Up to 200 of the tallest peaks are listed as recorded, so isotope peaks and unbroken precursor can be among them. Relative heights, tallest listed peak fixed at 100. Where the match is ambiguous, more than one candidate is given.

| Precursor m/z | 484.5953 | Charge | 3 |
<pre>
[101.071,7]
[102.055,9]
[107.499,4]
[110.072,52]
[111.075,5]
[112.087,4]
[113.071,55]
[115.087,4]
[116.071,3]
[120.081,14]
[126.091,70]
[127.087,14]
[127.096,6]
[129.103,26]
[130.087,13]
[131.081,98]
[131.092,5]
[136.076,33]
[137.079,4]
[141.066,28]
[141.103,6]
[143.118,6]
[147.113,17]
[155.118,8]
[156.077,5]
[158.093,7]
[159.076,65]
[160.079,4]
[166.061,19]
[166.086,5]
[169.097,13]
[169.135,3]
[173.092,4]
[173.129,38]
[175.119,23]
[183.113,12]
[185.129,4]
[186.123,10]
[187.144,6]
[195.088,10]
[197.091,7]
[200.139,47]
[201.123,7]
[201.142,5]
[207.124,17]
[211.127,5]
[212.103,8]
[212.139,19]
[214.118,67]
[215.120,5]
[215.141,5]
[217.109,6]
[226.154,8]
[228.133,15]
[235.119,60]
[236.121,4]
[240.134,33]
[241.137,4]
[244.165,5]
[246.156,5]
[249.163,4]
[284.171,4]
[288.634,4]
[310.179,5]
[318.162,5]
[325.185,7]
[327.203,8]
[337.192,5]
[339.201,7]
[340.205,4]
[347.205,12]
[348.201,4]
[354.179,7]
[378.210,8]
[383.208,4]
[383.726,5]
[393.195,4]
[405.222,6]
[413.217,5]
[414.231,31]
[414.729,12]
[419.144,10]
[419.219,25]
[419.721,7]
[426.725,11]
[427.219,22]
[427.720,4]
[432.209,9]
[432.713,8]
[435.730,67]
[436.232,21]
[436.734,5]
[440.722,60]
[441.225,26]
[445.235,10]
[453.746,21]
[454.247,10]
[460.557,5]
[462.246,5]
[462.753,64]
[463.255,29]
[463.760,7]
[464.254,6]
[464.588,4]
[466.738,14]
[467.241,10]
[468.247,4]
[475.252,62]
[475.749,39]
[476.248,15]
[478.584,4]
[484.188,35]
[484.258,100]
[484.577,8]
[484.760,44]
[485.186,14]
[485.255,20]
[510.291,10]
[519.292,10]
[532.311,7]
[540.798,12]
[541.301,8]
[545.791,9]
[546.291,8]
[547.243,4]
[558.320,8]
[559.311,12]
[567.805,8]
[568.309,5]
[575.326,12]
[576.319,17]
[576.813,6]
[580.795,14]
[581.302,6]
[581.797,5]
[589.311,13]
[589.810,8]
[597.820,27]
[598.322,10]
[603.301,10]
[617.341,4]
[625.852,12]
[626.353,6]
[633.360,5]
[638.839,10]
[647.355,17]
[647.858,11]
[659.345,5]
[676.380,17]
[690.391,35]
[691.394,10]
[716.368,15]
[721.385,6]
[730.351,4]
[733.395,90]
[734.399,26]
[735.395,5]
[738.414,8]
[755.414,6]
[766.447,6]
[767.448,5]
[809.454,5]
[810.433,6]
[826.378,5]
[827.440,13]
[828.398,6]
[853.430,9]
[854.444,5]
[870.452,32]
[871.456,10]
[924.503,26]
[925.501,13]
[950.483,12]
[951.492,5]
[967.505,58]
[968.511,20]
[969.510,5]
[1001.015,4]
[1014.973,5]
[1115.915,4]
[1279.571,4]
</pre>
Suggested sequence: GTVNLPHGTGK(+43.01)TAR (confidence 0.85)
Calculated monoisotopic mass: 1450.7641 Da
Precursor mass error: -0.0 ppm
Bonds covered: 11 of 13
Source protein: Large ribosomal subunit protein uL1 (rplA, P48950)
Position in protein: 61-74
Precursor neutral mass: 1450.764 Da
Order not shown by the fragments: G1-T2, G10-K11
Peak labels:
| m/z | ion |
|---|---|
| 110.072 | Imm-H |
| 111.075 | Imm-H isotope |
| 112.087 | Imm-R-NH3 |
| 131.081 | a2+ |
| 141.066 | b2-H2O+ |
| 158.093 | y1-NH3+ |
| 159.076 | b2+ |
| 160.079 | b2+ isotope |
| 173.092 | TA internal |
| 173.129 | TV-CO internal |
| 175.119 | y1+ |
| 183.113 | TV-H2O internal |
| 186.123 | VN-CO internal |
| 195.088 | HG internal |
| 200.139 | NL-CO internal |
| 201.123 | TV internal |
| 201.142 | NL-CO internal isotope |
| 207.124 | PH-CO internal |
| 214.118 | VN internal |
| 215.120 | VN internal isotope |
| 228.133 | NL internal |
| 235.119 | PH internal |
| 236.121 | PH internal isotope |
| 240.134 | b3-H2O+ |
| 241.137 | b3-H2O+ isotope |
| 246.156 | y2+ |
| 325.185 | NLP internal |
| 327.203 | VNL internal |
| 347.205 | y3+ |
| 348.201 | LPH internal |
| 354.179 | b4-H2O+ |
| 405.222 | LPHG internal |
| 426.725 | y8-H2O++ |
| 427.219 | y8-NH3++ |
| 427.720 | y8-NH3++ isotope |
| 435.730 | y8++ |
| 436.232 | y8++ isotope |
| 436.734 | y8++ 2nd isotope |
| 462.246 | NLPH internal |
| 475.252 | y9-H2O++ |
| 475.749 | y9-H2O++ isotope |
| 476.248 | y9-H2O++ 2nd isotope |
| 540.798 | y10++ |
| 541.301 | y10++ isotope |
| 575.326 | y5+ |
| 589.311 | y11-NH3++ |
| 589.810 | y11-NH3++ isotope |
| 597.820 | y11++ |
| 598.322 | y11++ isotope |
| 638.839 | y12-NH3++ |
| 647.355 | y12++ |
| 647.858 | y12++ isotope |
| 659.345 | y6-NH3+ |
| 676.380 | y6+ |
| 716.368 | y7-NH3+ |
| 733.395 | y7+ |
| 734.399 | y7+ isotope |
| 853.430 | y8-NH3+ |
| 870.452 | y8+ |
| 871.456 | y8+ isotope |
| 950.483 | y9-NH3+ |
| 951.492 | y9-NH3+ isotope |
| 967.505 | y9+ |
| 968.511 | y9+ isotope |
| 969.510 | y9+ 2nd isotope |

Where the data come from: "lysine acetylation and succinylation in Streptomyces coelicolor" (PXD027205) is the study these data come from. The biological source of the sample is Streptomyces coelicolor. The study maps lysine acetylation and succinylation in Streptomyces coelicolor and tests how deleting the sirtuin-type deacylases CobB1 and CobB2 changes them. Wild type was profiled for the acetylome, and wild type, ∆SccobB1 and ∆SccobB2 were quantified in three biological replicates after antibody enrichment of acetylated or succinylated peptides. The sample: strain: M145; material: mycelium cells; medium: TSB with 50 mM glucose; time: log phase, 2 days. Protease for the digest: trypsin. The instrument in this experiment was Q Exactive HF-X; ions were fragmented by HCD.